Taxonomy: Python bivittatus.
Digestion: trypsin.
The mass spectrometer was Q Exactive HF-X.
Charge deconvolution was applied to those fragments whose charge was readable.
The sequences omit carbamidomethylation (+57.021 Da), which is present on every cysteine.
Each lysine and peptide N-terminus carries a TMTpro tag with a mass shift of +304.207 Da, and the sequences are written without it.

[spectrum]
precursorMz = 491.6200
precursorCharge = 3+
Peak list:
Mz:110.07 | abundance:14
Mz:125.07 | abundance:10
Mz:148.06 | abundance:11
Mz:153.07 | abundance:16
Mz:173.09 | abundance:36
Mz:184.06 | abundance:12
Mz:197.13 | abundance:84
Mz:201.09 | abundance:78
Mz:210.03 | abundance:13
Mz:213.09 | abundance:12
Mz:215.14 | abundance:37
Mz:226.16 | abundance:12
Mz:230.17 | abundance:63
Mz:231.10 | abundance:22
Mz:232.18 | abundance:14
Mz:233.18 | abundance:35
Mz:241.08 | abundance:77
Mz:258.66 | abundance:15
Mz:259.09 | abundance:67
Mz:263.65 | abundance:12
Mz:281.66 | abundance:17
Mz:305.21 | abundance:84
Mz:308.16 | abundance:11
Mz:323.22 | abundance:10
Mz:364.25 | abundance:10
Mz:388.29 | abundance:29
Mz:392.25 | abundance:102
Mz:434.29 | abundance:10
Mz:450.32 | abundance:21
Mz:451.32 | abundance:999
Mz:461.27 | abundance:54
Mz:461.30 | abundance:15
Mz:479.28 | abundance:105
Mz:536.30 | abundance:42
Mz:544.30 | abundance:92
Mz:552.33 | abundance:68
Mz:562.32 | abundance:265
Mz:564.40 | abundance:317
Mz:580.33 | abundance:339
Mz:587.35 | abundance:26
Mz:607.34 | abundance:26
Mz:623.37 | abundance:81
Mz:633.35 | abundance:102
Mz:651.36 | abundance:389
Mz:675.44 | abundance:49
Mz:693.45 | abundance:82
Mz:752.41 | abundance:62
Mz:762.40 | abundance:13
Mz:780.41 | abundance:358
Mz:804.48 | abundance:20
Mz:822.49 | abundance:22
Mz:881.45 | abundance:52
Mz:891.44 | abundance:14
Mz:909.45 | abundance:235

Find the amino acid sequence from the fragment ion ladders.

For precursor m/z 491.6200 and charge 3+: neutral mass 1471.838 Da.

For the y series, read from the C-terminus and start from water plus a proton (19.018):
y1 451.32: +432.30 = K(+304.21)
y2 564.40: +113.08 = L/I
y3 693.45: +129.05 = E
y4 822.49: +129.04 = E
From the last y ion to the whole peptide (MH+): 650.36 = an unresolved gap

Start at 1.007 (a proton) and follow the b series from the N-terminus:
b1 392.25: +391.24 = S with the terminal +304.21
b2 479.28: +87.03 = S
b3 580.33: +101.05 = T
b4 651.36: +71.03 = A
b5 780.41: +129.05 = E
b6 909.45: +129.04 = E
Remaining mass between the last b ion and MH+ - H2O: 545.38 = possibly K(+304.21) + L/I

Match = SSTAEEIK, mass (calc.) = 1471.838 Da. Caveat: nothing in these steps tells L from I.

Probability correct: 99%
Fragment annotation: y1 = 451.32; b4 = 651.36; b5 = 780.41; b3 = 580.33; y2 = 564.40; b3-H2O = 562.32; b6 = 909.45; b2 = 479.28; b4-H2O = 633.35; b1 = 392.25; cleaved tag = 305.21; y3 = 693.45; a4 = 623.37; int(AE) = 201.09; int(EE-H2O) = 241.08; a3 = 552.33; int(EE) = 259.09; a5 = 752.41; b2-H2O = 461.27; a6 = 881.45; y3-H2O = 675.44; int(TA) = 173.09; int(EE-CO) = 231.10; y4 = 822.49; y4-H2O = 804.48; b6-H2O = 891.44; b5-H2O = 762.40; y1^2+ = 226.16; a1 = 364.25; y1-NH3 = 434.29